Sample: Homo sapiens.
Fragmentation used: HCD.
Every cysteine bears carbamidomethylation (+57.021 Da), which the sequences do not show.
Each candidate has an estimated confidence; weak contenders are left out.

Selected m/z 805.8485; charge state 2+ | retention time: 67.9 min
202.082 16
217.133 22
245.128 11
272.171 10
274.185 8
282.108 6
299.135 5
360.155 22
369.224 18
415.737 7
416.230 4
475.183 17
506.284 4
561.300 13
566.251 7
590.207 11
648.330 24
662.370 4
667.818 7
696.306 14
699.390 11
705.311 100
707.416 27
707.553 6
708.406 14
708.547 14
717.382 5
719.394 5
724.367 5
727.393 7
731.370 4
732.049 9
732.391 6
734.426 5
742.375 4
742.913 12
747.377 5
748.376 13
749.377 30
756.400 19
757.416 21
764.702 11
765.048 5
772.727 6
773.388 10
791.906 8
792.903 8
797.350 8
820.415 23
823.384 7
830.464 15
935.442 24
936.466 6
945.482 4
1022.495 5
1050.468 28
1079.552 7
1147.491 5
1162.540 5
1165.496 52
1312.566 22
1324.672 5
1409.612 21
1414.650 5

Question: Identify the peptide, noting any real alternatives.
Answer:
* SNPFDDDATSGTEVR 0.99

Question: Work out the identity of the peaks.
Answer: {"202.08": "b2", "217.13": "int(PF-28)", "245.13": "int(PF)", "274.19": "y2", "282.11": "b3-17", "299.14": "b3", "360.16": "int(PFD)", "475.18": "int(PFDD)", "561.30": "y5", "590.21": "int(PFDDD)", "648.33": "y6", "696.31": "y13-18^2", "705.31": "y13^2", "731.37": "y7-18", "749.38": "y7", "820.42": "y8", "935.44": "y9", "1050.47": "y10", "1147.49": "y11-18", "1165.50": "y11", "1312.57": "y12", "1409.61": "y13"}

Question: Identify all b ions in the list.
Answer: b2 and b3.